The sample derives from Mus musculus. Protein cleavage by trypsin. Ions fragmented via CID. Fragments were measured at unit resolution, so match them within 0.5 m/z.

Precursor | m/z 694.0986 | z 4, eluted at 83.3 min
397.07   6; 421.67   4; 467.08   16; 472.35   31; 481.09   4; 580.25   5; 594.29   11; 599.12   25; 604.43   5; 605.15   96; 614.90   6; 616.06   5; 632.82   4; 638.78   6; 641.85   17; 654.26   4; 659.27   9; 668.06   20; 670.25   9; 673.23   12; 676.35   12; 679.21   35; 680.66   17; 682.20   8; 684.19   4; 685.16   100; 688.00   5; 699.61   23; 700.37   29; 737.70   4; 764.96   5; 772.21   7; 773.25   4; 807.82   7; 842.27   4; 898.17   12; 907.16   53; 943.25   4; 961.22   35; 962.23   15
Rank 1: [TMT6plex]-TPTDESTPTSEPNPFPFHEGK[TMT6plex] (prob. 90%)
Modifications: a TMT 6/10/11-plex tag on the N-terminus and a TMT 6/10/11-plex tag on K21; Elemental formula: C118[13C]8H187N27[15N]2O41; Calculated monoisotopic mass: 2772.3648 Da; Share of listed intensity explained: 53%; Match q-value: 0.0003; From protein: 480-kDa ankyrinG (Ank3, W6PPR4); Location: 3560-3580; Species: Mus musculus; Measured neutral mass: 2772.365 Da; Order not shown by the fragments: T1-E5, S6-T7, P8-T9, S10-E11, P12-N13, P14-F15, P16-K21
Peaks accounted for:
  605.15 y14^3+
  907.16 y14^2+
  679.21 b11-18^2+
  961.22 b7
  472.35 y6^2+
  699.61 y4 or y10^2+
  668.06 y16^3+
  467.08 y10^3+
  962.23 b7 13C
  898.17 y14-18^2+
  594.29 y8^2+
  807.82 y12^2+
  614.90 b10-18^2+